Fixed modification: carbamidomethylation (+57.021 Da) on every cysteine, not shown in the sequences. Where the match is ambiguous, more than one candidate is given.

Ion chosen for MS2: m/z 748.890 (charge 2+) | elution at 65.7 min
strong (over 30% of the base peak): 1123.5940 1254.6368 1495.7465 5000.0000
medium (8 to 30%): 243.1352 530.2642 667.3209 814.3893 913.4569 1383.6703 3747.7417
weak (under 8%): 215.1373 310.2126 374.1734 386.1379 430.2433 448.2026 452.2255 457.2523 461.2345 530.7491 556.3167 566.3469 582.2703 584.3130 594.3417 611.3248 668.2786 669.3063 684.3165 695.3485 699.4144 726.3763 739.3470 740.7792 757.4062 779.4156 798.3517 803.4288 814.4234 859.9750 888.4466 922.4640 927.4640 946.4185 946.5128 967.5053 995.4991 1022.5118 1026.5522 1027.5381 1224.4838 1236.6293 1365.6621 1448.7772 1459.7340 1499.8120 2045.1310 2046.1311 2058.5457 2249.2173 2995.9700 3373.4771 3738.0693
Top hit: IEMPLVFHYGYK
Certainty: very high, 99%
Theoretical neutral mass: 1495.7534 Da
Matched intensity: 53%
Backbone bonds with an ion: 8 of 11
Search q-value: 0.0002
Residues whose order the peaks leave open: Y9-K12
Interpreted peaks: 530.2642 -> y4+; 667.3209 -> y5+; 814.3893 -> y6+; 913.4569 -> y7+; 1026.5522 -> y8+; 1123.5940 -> y9+; 1254.6368 -> y10+; 1383.6703 -> y11+; 243.1352 -> b2+; 374.1734 -> b3+; 584.3130 -> b5+; 967.5053 -> b8+; 1365.6621 -> y11-H2O+; 215.1373 -> a2+; 556.3167 -> a5+; 310.2126 -> internal PLV; 594.3417 -> internal PLVFH; 757.4062 -> internal PLVFHY

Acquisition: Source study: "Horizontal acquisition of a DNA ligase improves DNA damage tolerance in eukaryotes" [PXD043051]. Sample origin: Adineta vaga. Sample details: material: whole animal soluble protein extract. Protease: trypsin. Data were collected on timsTOF Pro.